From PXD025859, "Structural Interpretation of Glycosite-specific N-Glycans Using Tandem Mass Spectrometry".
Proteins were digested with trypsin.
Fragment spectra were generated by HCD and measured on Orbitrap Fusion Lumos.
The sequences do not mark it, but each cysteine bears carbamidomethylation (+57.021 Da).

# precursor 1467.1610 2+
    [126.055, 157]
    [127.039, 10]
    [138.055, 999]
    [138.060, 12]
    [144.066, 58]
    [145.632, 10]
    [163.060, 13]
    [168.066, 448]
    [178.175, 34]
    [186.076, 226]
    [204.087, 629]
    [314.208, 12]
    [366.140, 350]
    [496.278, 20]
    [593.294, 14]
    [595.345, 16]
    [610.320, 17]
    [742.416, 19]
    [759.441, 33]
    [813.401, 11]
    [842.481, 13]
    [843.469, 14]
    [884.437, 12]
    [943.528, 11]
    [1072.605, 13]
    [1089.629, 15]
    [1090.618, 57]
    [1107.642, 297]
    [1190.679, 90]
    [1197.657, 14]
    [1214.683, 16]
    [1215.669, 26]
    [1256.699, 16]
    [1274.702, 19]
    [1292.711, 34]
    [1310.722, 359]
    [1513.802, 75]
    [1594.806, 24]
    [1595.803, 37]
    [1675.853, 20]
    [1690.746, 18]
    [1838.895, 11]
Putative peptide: VLTLAN[+1825.6610]FTTK
Reliability: 90%
Calculated monoisotopic mass: 2932.2945 Da
Matched intensity: 85%
From protein: Thy-1 membrane glycoprotein (Thy1, P01831)
Stretches of unproven order: V1-T3, L4-A5, T8-K10
Assignments: 496.278 [y4] | 610.320 [y5] | 314.208 [b3] | 759.441 [b7] | 593.294 [y5-NH3] | 595.345 [b6-NH3] | 742.416 [b7-NH3] | 842.481 [b8-H2O] | 843.469 [b8-NH3] | 943.528 [b9-H2O] | 138.055 [ox HexNAc fragment] | 144.066 [ox HexNAc fragment] | 168.066 [ox HexNAc-2H2O] | 186.076 [ox HexNAc-H2O] | 204.087 [ox HexNAc] | 366.140 [ox HexHexNAc] | 1107.642 [Y0] | 1310.722 [Y1] | 1513.802 [Y2] | 1675.853 [Y3]